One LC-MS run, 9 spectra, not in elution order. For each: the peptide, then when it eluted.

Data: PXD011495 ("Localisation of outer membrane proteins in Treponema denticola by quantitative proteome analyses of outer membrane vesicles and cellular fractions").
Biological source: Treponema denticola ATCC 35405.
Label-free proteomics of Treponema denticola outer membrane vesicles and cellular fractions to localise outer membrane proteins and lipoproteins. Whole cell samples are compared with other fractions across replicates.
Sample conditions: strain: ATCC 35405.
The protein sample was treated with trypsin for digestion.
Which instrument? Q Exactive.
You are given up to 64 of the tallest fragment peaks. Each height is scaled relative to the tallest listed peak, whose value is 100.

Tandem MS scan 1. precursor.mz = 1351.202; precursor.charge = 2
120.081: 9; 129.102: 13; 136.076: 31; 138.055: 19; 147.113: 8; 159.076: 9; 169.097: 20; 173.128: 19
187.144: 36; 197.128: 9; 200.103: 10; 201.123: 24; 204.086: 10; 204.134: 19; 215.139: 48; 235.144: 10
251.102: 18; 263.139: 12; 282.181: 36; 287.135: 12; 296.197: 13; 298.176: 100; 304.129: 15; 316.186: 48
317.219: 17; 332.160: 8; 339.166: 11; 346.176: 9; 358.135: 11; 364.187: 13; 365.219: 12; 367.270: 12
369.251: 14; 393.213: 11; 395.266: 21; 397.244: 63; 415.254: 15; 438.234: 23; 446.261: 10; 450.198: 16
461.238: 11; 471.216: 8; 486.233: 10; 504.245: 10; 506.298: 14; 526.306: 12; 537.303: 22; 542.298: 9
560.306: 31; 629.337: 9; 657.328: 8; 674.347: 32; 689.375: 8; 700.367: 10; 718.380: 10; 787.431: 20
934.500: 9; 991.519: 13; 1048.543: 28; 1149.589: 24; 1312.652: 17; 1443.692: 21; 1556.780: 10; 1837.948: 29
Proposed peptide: TLTVYSAQPALIMYTGGFLNNELGK
Reliability: secure, 99%
Ions assigned: 298.176 b3-H2O; 397.244 b4-H2O; 215.139 b2; 316.186 b3; 187.144 a2; 282.181 int PAL; 674.347 y6; 136.076 imm(Y); 560.306 y5; 1837.948 y17; 1048.543 y10; 201.123 int TV; 1149.589 y11; 395.266 int PALI; 1443.692 y13; 169.097 int PA; 787.431 y7; 204.134 y2; 173.128 int TV-CO; 251.102 int YS; 317.219 y3; 1312.652 y12; 450.198 int YSAQ; 415.254 b4; 129.102 y1-H2O; 991.519 y9; 364.187 int TVY; 526.306 int PALIM; 263.139 int VY; 287.135 int SAQ; 358.135 int NNE; 446.261 y4; 200.103 int AQ; 235.144 int VY-CO; 718.380 b7-H2O; 1556.780 y14; 346.176 int TVY-H2O; 159.076 int SA; 934.500 y8; 197.128 b2-H2O; 542.298 y5-H2O; 120.081 imm(F); 147.113 y1; 471.216 int LNNE
Recorded at 80.1 min

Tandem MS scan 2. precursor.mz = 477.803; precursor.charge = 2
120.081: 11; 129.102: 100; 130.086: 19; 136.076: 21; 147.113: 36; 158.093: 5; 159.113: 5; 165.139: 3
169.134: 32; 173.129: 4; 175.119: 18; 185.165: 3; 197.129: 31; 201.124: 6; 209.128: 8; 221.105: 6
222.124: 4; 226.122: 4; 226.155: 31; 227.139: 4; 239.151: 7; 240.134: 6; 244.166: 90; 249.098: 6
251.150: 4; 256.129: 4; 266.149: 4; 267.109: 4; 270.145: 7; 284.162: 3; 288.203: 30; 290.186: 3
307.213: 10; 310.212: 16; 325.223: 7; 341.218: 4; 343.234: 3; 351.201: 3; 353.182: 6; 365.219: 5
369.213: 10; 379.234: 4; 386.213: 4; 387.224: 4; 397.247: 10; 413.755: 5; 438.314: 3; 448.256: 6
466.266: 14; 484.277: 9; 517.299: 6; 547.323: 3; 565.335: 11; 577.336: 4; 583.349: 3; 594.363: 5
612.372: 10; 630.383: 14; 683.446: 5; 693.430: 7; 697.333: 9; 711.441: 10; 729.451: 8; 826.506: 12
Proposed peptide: KPVLSSVPK
Reliability: secure, 99%
Ions assigned: 129.102 y1-H2O; 244.166 y2; 147.113 y1; 226.155 b2; 130.086 y1-NH3; 310.212 int PVL; 630.383 y6; 826.506 y8; 612.372 b6; 307.213 b3-H2O; 711.441 b7; 397.247 int PVLS; 484.277 int PVLSS; 209.128 b2-NH3; 729.451 y7; 325.223 b3; 693.430 b7-H2O; 517.299 y5; 683.446 a7; 594.363 b6-H2O; 413.755 y8²⁺; 387.224 int VLSS; 227.139 y2-NH3; 266.149 int SVP-H2O; 343.234 y3; 583.349 int PVLSSV; 284.162 int SVP
Recorded at 30.8 min

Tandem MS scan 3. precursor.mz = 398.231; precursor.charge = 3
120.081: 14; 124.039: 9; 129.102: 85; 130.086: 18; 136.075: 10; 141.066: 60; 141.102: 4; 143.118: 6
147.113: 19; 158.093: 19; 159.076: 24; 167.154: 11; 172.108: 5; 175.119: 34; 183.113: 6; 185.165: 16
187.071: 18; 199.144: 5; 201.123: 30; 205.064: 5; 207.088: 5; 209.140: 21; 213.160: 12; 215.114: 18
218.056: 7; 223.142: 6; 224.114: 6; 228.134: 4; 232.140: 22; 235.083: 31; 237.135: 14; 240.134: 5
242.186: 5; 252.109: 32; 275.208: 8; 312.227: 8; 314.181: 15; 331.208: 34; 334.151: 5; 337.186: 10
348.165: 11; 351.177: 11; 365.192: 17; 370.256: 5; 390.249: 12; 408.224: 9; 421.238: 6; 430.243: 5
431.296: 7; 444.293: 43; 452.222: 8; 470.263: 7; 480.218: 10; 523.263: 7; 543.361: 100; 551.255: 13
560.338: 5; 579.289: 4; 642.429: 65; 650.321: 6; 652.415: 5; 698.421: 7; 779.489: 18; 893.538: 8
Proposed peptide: ADINHVVLVGR
Reliability: secure, 99%
Ions assigned: 543.361 y5; 642.429 y6; 444.293 y4; 175.119 y1; 331.208 y3; 252.109 int NH; 159.076 a2; 232.140 y2; 209.140 int HV-CO; 158.093 y1-NH3; 187.071 b2; 215.114 y2-NH3; 779.489 y7; 365.192 int INH; 185.165 int VL-CO; 314.181 y3-NH3; 237.135 int HV; 551.255 b5; 213.160 int VL; 390.249 y7²⁺; 351.177 int NHV; 480.218 int DINH; 312.227 int VVL; 893.538 y8; 523.263 a5; 650.321 b6; 224.114 int NH-CO; 199.144 int VV; 228.134 int IN
Recorded at 46.5 min

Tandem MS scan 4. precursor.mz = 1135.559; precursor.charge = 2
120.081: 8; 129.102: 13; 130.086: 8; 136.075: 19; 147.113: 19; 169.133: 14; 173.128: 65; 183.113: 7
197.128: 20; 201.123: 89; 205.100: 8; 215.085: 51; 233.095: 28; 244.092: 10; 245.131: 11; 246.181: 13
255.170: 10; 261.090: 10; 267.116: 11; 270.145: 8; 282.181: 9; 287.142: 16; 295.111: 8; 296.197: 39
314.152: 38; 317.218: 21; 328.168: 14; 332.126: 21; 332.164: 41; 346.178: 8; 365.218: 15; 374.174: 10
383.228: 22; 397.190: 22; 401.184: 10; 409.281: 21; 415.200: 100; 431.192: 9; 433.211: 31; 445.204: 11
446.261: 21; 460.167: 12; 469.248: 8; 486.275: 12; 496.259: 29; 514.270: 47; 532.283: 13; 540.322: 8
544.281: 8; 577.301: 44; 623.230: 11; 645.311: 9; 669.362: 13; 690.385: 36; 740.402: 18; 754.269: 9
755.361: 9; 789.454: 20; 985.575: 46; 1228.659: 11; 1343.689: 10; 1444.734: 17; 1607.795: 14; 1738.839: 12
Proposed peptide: SLMTVMYTDNEPVVIMEAVK
Reliability: secure, 99%
Ions assigned: 415.200 b4-H2O; 201.123 b2; 173.128 a2; 215.085 int MT-H2O; 514.270 b5-H2O; 985.575 y9; 577.301 y5; 332.164 b3; 296.197 int PVV; 314.152 b3-H2O; 690.385 y6; 433.211 b4; 233.095 int MT; 446.261 y4; 317.218 y3; 332.126 int MEA; 409.281 int PVVI; 789.454 y7; 197.128 int PV; 147.113 y1; 136.075 imm(Y); 1444.734 y13; 1607.795 y14; 328.168 int LMT-H2O; 169.133 int PV-CO; 669.362 int PVVIME; 246.181 y2; 129.102 y1-H2O; 532.283 b5; 460.167 int TDNE; 1738.839 y15; 267.116 int MY-CO; 1228.659 y11; 245.131 int LM; 1343.689 y12; 261.090 int ME; 244.092 int NE; 374.174 int IME; 645.311 b6-H2O; 431.192 int MEAV; 540.322 int PVVIM; 130.086 y1-NH3; 346.178 int LMT; 295.111 int MY; 205.100 int MT-CO; 183.113 b2-H2O
Recorded at 79.0 min

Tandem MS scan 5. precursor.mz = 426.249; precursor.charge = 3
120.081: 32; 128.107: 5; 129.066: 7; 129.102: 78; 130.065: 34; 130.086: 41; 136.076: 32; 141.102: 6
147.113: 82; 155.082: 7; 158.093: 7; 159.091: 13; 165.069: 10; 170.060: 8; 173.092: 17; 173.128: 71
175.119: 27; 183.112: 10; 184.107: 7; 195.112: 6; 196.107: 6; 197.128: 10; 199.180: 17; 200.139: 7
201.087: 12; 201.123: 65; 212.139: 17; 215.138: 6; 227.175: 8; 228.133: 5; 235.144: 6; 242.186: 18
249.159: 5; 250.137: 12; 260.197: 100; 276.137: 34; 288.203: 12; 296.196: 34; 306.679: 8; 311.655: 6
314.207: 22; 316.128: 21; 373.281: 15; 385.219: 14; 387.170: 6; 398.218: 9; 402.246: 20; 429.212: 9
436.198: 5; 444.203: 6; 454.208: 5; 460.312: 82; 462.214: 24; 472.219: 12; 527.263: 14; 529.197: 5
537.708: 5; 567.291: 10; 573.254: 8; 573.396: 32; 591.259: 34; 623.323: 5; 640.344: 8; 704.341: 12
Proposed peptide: M(ox)KWEIISILK
Reliability: secure, 99%
Ions assigned: 260.197 y2; 460.312 y4; 147.113 y1; 129.102 y1-H2O; 130.086 y1-NH3; 296.196 int IIS-H2O; 591.259 b4; 276.137 b2; 573.396 y5; 462.214 b3; 314.207 int IIS; 242.186 y2-H2O; 212.139 b2-CH4SO; 373.281 y3; 527.263 b4-CH4SO; 159.091 imm(W); 704.341 b5; 429.212 int WEI; 398.218 b3-CH4SO; 573.254 b4-H2O; 640.344 b5-CH4SO; 444.203 b3-H2O
Recorded at 74.6 min

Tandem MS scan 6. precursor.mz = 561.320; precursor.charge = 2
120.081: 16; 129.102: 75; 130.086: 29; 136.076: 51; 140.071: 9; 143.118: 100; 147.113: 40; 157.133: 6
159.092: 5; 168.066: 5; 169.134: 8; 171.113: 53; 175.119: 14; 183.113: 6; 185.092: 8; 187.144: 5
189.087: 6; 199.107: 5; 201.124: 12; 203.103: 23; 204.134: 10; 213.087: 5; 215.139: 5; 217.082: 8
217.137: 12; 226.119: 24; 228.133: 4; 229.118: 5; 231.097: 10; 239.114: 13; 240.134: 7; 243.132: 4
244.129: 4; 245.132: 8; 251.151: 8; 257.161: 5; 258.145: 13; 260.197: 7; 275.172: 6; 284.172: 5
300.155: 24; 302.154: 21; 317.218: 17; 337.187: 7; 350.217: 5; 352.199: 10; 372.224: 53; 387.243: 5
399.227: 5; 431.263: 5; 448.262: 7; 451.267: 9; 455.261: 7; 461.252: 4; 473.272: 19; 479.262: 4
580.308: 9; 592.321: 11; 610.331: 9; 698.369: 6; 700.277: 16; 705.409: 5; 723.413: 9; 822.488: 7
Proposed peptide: GLEVLHTPQK
Reliability: secure, 99%
Ions assigned: 143.118 a2; 129.102 y1-H2O; 372.224 y3; 171.113 b2; 147.113 y1; 130.086 y1-NH3; 226.119 int PQ; 300.155 b3; 473.272 y4; 258.145 y2-NH3; 239.114 int HT; 201.124 int EV-CO; 592.321 y5-H2O; 352.199 int LHT; 451.267 int VLHT; 610.331 y5; 723.413 y6; 251.151 int LH; 822.488 y7; 455.261 y4-H2O; 275.172 y2; 257.161 y2-H2O; 350.217 int VLH; 199.107 int TP; 399.227 b4; 215.139 int LE-CO; 229.118 int EV; 705.409 y6-H2O; 243.132 int LE; 479.262 b9-H2O²⁺
Recorded at 38.4 min

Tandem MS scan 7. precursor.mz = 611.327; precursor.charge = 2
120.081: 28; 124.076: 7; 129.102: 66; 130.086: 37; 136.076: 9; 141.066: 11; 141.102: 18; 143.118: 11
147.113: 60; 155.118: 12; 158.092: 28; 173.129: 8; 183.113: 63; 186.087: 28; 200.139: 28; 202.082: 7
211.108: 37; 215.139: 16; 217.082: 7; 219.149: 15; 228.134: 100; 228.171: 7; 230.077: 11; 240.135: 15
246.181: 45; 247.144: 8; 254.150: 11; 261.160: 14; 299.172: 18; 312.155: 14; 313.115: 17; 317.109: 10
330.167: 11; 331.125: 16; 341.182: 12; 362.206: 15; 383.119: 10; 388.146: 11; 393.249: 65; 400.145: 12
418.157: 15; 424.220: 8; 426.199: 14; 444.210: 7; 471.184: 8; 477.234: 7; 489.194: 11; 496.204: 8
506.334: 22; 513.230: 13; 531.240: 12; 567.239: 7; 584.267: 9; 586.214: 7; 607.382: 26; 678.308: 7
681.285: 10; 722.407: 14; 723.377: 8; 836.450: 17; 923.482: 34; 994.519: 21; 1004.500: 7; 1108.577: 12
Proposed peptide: INASNDTLFVK
Reliability: secure, 99%
Ions assigned: 228.134 b2; 129.102 y1-H2O; 393.249 y3; 147.113 y1; 246.181 y2; 211.108 b2-NH3; 130.086 y1-NH3; 923.482 y8; 158.092 int NA-CO; 120.081 imm(F); 200.139 a2; 186.087 int NA; 607.382 y5; 506.334 y4; 994.519 y9; 299.172 b3; 313.115 int NDT-H2O; 836.450 y7; 331.125 int NDT; 215.139 int TL; 362.206 int TLF; 219.149 int FV-CO; 418.157 int SNDT; 722.407 y6; 312.155 int DTL-H2O; 261.160 int LF; 388.146 int ASND; 230.077 int ND; 330.167 int DTL; 317.109 int SND; 247.144 int FV; 444.210 int NDTL; 217.082 int DT; 228.171 y2-H2O; 202.082 int SN; 477.234 int DTLF
Recorded at 51.7 min

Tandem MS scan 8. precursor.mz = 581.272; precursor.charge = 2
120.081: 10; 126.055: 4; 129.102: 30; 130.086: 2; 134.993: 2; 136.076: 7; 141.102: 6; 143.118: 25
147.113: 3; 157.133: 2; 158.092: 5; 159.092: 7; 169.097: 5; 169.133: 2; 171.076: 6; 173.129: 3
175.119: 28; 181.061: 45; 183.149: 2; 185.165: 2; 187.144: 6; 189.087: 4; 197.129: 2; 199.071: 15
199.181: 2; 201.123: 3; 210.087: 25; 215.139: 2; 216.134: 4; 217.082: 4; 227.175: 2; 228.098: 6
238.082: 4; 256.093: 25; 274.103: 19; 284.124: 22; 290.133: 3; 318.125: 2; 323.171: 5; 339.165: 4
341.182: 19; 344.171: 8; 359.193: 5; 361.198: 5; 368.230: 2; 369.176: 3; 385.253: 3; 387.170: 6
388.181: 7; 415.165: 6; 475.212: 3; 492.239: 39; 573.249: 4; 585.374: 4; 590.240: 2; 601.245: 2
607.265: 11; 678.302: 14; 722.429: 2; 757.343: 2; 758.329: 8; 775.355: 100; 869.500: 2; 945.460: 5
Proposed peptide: ESGIPADMWR
Reliability: secure, 99%
Ions assigned: 775.355 y6; 492.239 y3; 175.119 y1; 256.093 b3-H2O; 284.124 int PAD; 274.103 b3; 199.071 b2-H2O; 678.302 y5; 607.265 y4; 758.329 y6-NH3; 344.171 y2-NH3; 388.181 y6²⁺; 159.092 imm(W); 415.165 int PADM; 141.102 int PA-CO; 361.198 y2; 158.092 y1-NH3; 169.097 int PA; 945.460 y8; 217.082 b2; 189.087 a2; 369.176 b4-H2O; 290.133 int MW-CO; 475.212 y3-NH3; 590.240 y4-NH3; 757.343 y6-H2O; 601.245 int PADMW; 318.125 int MW
Probably mixed in: SKTLQALEFHTVPLR (3+), giving 216.134 b2; 385.253 y3; 585.374 y5; 722.429 y6; 869.500 y7
Recorded at 59.4 min

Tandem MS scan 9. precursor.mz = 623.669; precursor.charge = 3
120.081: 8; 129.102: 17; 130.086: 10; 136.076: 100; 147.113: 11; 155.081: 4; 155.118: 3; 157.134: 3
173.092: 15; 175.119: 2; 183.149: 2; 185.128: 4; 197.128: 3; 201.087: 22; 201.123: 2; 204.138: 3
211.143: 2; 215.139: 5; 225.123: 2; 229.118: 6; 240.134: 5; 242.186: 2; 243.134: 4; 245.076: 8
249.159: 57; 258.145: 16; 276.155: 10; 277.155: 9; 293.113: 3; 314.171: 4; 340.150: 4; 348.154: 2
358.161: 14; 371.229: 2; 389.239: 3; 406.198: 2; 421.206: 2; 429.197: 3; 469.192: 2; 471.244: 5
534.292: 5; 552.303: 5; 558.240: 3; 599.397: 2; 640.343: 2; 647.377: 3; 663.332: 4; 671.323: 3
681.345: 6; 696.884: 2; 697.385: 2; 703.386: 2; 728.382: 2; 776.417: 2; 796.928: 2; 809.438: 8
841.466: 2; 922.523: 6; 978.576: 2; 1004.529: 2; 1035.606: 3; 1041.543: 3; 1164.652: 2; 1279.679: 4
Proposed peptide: YIAELDELLKEYIEK
Reliability: secure, 99%
Ions assigned: 136.076 imm(Y); 249.159 a2; 201.087 int AE; 129.102 y1-H2O; 258.145 y2-H2O; 173.092 int AE-CO; 358.161 int ELD; 147.113 y1; 130.086 y1-NH3; 276.155 y2; 277.155 b2; 245.076 int DE; 809.438 y6; 922.523 y7; 229.118 int LD; 681.345 y5; 215.139 int EL-CO; 552.303 y4; 534.292 y4-H2O; 471.244 int LDEL; 243.134 int EL; 314.171 int IAE; 663.332 y5-H2O; 340.150 int ELD-H2O; 185.128 int IA; 1279.679 y10; 389.239 y3; 429.197 int AELD; 1035.606 y8; 157.134 int IA-CO; 293.113 int EY; 406.198 int EYI; 242.186 int LK; 225.123 int EL-H2O; 201.123 int LD-CO; 1164.652 y9; 640.343 y10²⁺; 697.385 y11²⁺ M+1; 696.884 y11²⁺; 371.229 y3-H2O; 796.928 y13²⁺; 421.206 int KEY
Recorded at 79.3 min